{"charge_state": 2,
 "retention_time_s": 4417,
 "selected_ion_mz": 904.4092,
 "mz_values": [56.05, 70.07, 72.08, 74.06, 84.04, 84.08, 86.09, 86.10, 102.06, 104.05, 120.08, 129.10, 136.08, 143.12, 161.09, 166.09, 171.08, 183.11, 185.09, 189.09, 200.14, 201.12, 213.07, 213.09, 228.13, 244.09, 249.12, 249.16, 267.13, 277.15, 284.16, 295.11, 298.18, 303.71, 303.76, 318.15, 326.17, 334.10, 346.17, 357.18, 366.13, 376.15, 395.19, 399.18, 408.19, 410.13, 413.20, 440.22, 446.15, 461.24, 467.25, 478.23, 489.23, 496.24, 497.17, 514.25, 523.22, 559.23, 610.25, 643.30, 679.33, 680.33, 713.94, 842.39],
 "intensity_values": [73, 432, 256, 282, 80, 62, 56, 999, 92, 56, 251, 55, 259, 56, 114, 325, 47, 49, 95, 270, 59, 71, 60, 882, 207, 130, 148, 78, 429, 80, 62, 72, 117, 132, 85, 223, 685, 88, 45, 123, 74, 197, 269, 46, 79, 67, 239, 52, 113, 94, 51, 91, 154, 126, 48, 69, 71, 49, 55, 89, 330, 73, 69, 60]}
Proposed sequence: INESDMYLYPDLSTF (firm)
Molecular formula: C82H118N16O28S
Precursor error: +0.9 ppm
Bond coverage: 8 of 14
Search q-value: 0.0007
Source protein: Glutamine synthetase (FTRO_0021440, A0A3F3GY18)
Taxon: Fructobacillus tropaeoli
Precursor neutral mass: 1806.804 Da
Stretches of unproven order: I1-N2, S4-D5, M6-L8, P10-D11, L12-S13
Peak annotations: 166.09 = y1 +F, 267.13 = y2 +T, 467.25 = y4 +LS, 679.33 = y6 +PD, 842.39 = y7 +Y, 228.13 = b2 +IN, 357.18 = b3 +E, 559.23 = b5 +SD, 249.12 = y2-H2O, 200.14 = a2, 326.17 = int PDL, 334.10 = int SDM, 376.15 = int YPD, 408.19 = int MYL, 410.13 = int DMY, 413.20 = int PDLS, 440.22 = int YLY, 446.15 = int NESD, 489.23 = int LYPD, 497.17 = int SDMY, 514.25 = int PDLST, 523.22 = int DMYL, 70.07 = imm P, 74.06 = imm T, 84.04 = imm E-H2O, 86.10 = imm L/I, 102.06 = imm E, 104.05 = imm M, 120.08 = imm F, 136.08 = imm Y

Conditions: Sample source (organism): Fructobacillus tropaeoli. The digestion used trypsin. Instrument = Q Exactive HF; fragmentation = HCD.